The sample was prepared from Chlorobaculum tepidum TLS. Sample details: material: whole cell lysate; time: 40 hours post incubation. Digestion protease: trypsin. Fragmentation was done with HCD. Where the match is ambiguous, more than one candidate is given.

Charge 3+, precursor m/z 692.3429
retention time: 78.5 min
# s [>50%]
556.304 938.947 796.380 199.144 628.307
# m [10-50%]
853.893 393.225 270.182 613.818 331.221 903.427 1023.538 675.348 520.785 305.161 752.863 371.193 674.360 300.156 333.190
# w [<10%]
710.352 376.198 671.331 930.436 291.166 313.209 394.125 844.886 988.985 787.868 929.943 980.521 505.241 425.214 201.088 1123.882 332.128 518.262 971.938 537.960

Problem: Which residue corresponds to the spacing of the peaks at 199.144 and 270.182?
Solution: A residue mass of 71.037, that of alanine (A), matches the observed gap of 71.038.

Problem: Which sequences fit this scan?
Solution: VVAVDSYDDAPAQQVADRR
Certainty: very strong, 99%
Could also be: n/a

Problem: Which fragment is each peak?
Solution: 331.22 y2, 520.79 y9 2+, 556.30 y10 2+, 613.82 y11 2+, 671.33 y12 2+, 752.86 y13 2+, 796.38 y14 2+, 853.89 y15 2+, 903.43 y16 2+, 938.95 y17 2+, 199.14 b2, 270.18 b3, 313.21 y2-H2O, 1023.54 y9-NH3, 787.87 y14-NH3 2+, 844.89 y15-H2O 2+, 929.94 y17-H2O 2+, 930.44 y17-NH3 2+, 394.13 int YDD, 425.21 int PAQQ

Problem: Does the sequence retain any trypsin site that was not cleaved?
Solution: The enzyme failed to cut after R18, giving a count of 1.

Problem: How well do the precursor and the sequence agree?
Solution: A theoretical m/z of 692.3433 puts the error at -0.5 ppm.

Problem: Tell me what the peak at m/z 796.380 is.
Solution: The peak at m/z 796.380 is y14 2+: the last 14 residues (SYDDAPAQQVADRR), charge 2+.

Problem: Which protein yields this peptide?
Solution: Formate-dependent phosphoribosylglycinamide formyltransferase (purT, Q8KDJ0), residues 28 to 46.